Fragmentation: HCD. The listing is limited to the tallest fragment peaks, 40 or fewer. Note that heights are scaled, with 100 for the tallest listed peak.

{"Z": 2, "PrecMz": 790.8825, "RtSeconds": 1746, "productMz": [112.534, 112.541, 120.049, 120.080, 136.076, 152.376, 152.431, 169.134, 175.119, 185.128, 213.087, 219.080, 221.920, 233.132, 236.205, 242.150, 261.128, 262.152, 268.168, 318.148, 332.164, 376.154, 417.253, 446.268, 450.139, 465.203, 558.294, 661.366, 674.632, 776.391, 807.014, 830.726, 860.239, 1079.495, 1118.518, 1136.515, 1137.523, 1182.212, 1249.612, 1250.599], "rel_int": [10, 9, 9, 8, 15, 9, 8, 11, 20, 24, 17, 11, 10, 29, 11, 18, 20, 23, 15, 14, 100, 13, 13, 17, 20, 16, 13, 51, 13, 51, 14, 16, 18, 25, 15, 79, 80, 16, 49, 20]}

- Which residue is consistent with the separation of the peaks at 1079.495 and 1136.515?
  The observed gap, 57.020, agrees with the residue mass of glycine (G), 57.021.

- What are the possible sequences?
  - LAM[Oxidation]LGSSEDNTALSR - 99%

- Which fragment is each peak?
  y1 (175.119), y2 (262.152), y4 (446.268), y6 (661.366), y7 (776.391), y10 (1079.495), y11 (1136.515), y12 (1249.612), b2 (185.128), b3 (332.164), y11-18 (1118.518), b3-64 (268.168), int AM[Oxidation] (219.080), int M[Oxidation]L-28 (233.132), int M[Oxidation]L (261.128), int M[Oxidation]LG (318.148), y11 M+1 (1137.523)

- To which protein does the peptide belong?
  Sorting nexin-1 (SNX1, Q13596), residues 351 to 365.